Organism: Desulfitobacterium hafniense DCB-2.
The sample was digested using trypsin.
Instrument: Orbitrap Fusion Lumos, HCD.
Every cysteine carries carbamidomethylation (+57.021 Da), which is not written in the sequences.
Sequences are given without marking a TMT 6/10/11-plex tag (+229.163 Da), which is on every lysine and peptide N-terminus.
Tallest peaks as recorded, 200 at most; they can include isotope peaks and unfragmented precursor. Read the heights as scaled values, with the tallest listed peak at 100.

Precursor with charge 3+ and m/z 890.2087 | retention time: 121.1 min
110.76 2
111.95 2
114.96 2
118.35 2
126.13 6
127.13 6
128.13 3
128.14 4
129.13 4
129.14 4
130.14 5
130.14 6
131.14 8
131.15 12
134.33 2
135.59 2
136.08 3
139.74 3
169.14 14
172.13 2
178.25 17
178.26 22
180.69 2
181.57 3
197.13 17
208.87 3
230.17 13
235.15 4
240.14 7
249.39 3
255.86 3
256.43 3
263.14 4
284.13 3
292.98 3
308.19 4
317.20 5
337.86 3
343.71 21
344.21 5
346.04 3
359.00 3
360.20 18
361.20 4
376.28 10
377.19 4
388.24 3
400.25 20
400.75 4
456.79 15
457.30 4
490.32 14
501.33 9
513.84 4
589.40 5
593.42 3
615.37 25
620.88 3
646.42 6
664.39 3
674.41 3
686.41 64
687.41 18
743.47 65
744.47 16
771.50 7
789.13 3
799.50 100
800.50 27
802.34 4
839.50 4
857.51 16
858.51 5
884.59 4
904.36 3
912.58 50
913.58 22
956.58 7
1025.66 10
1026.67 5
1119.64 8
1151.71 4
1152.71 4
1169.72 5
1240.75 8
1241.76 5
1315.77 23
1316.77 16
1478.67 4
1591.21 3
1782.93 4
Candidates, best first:
* SAINALIISGAIPVYVNPGVNK (prob. 99%)
Modifications: only the fixed ones; Elemental formula: C117[13C]8H208N28[15N]2O33; Calculated mass: 2667.5729 Da; Precursor mass error: +11.7 ppm; Share of listed intensity explained: 77%; Bond coverage: 19 of 21; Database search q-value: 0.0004; Species: Desulfitobacterium hafniense; Observed mass: 2667.604 Da; Residues the ladder does not order: S9-G10, P13-V14
Fragment matches: tag reporter at 126.13 | tag reporter at 127.13 | tag reporter at 128.13 | tag reporter at 128.14 | tag reporter at 129.13 | tag reporter at 129.14 | tag reporter at 130.14 | tag reporter at 130.14 | tag reporter at 131.14 | tag reporter at 131.15 | Y immonium at 136.08 | int(PV-CO) at 169.14 | int(PV) at 197.13 | cleaved tag at 230.17 | int(VY-CO) at 235.15 | int(VY) at 263.14 | b1 at 317.20 | int(PVY) at 360.20 | int(PVY) isotope at 361.20 | y1 at 376.28 | int(YVN) at 377.19 | b2 at 388.24 | y2 at 490.32 | b3 at 501.33 | y3 at 589.40 | b4 at 615.37 | y4 at 646.42 | b5 at 686.41 | b5 isotope at 687.41 | y5 at 743.47 | y5 isotope at 744.47 | a6 at 771.50 | b6 at 799.50 | b6 isotope at 800.50 | y6 at 857.51 | y6 isotope at 858.51 | a7 at 884.59 | b7 at 912.58 | b7 isotope at 913.58 | y7 at 956.58 | b8 at 1025.66 | b8 isotope at 1026.67 | y8 at 1119.64 | b10-H2O at 1151.71 | b10-H2O isotope at 1152.71 | b10 at 1169.72 | b11 at 1240.75 | b11 isotope at 1241.76 | y10 at 1315.77 | y10 isotope at 1316.77